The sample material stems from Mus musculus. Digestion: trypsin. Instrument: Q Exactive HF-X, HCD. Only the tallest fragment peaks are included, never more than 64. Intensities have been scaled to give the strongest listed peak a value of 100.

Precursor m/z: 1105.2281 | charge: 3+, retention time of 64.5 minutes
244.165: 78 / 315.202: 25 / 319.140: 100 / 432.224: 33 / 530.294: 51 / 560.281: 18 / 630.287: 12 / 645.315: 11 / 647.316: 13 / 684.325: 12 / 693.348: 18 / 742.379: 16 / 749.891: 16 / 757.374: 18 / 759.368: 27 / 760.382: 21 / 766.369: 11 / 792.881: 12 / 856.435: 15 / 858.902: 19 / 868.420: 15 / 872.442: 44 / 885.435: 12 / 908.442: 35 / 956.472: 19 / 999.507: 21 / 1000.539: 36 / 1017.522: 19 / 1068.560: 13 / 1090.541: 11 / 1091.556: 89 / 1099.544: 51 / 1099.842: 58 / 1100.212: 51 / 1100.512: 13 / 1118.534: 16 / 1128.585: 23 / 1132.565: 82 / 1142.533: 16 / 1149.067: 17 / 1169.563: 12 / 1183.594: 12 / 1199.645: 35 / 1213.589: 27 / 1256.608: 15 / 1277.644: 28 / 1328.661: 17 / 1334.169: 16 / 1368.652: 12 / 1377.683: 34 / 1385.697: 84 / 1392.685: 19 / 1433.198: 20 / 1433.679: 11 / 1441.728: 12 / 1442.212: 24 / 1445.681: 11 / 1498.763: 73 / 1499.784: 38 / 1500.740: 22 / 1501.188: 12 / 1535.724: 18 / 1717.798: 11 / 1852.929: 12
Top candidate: no peptide assigned